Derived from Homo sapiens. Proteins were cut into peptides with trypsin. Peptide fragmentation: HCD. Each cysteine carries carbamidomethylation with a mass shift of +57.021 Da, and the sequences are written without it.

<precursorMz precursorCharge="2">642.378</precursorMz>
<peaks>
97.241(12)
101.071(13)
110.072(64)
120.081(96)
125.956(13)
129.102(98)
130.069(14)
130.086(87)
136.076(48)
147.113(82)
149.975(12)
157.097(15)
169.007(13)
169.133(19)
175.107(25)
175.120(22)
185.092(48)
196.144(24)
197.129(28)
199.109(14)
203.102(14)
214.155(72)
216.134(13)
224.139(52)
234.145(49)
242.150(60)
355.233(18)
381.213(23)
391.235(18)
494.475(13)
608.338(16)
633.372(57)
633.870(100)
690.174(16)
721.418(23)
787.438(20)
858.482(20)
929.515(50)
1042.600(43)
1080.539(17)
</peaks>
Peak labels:
- y(1), 147.113
- y(2), 234.145
- y(3), 381.213
- y(5), 608.338
- y(6), 721.418
- y(7), 858.482
- y(8), 929.515
- y(9), 1042.600
- b(2), 242.150
- b(3), 355.233
- y(1)-H2O, 129.102
- y(1)-NH3, 130.086
- y(2)-H2O, 216.134
- b(2)-H2O, 224.139
- b(7)-NH3, 787.438
- a(1), 101.071
- a(2), 214.155
- precursor-H2O^2, 633.372
- precursor-NH3^2, 633.870
- Imm-H, 110.072
- Imm-F, 120.081
Possible peptides:
* QLIAHLQVFSK (99%)
Mods: none; Elemental formula: C60H98N16O15; Monoisotopic mass: 1282.7398 Da; Intensity explained: 73%; Bond coverage: 8 of 10; Residues whose order the peaks leave open: Q1-L2, Q7-V8